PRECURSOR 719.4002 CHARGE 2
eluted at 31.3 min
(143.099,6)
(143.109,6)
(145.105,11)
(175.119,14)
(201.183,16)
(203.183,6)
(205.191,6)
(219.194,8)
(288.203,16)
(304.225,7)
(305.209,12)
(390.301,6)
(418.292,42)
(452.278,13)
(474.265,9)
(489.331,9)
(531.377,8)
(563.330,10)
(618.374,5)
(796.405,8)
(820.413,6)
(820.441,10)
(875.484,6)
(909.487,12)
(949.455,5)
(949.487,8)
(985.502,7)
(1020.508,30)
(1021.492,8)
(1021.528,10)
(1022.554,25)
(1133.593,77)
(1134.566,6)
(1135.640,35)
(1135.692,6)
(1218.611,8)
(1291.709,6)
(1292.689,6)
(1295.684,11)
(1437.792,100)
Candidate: [+304.2054]-LAEQELQFR
How sure: firm, 99%
Mods: an iTRAQ 8-plex tag on the N-terminus
Bond coverage: 5 of 8
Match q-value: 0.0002
Precursor neutral mass: 1436.786 Da
Stretches of unproven order: Q4-E5, L6-F8
Matched peaks: 175.119 [y1] | 563.330 [y4] | 820.441 [y6] | 949.487 [y7] | 1020.508 [y8] | 418.292 [b1] | 489.331 [b2] | 618.374 [b3] | 875.484 [b5] | 390.301 [a1] | 1437.792 [precursor]

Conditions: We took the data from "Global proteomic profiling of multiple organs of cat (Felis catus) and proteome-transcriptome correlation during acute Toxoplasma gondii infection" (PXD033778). Sample origin: Felis catus. The sample: time: 7 days post-infection. Proteins were cut into peptides with trypsin. Tandem mass spectra were obtained on TripleTOF 5600.